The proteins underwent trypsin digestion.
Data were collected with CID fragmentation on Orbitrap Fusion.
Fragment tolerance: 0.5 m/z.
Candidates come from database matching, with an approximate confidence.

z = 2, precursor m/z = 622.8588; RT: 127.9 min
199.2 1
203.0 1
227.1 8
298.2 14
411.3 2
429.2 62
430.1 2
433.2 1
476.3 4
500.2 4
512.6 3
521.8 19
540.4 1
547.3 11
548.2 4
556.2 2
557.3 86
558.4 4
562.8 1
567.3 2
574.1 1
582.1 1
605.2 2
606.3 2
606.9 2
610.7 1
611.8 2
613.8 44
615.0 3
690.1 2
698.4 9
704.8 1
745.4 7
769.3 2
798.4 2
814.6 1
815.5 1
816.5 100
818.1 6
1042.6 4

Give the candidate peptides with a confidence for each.
[TMT6plex]-FVAPTAPEAL, probability 99%

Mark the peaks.
816.5 (b6); 429.2 (y4); 613.8 (precursor-H2O++); 547.3 (b3); 698.4 (y7); 745.4 (b5); 500.2 (y5); 548.2 (b3 isotope); 1042.6 (b8); 476.3 (b2); 798.4 (b6-H2O); 430.1 (y4 isotope); 769.3 (y8)

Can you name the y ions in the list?
y4, y5, y7 and y8.

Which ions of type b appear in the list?
b2, b3, b5, b6 and b8.

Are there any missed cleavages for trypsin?
Zero missed sites.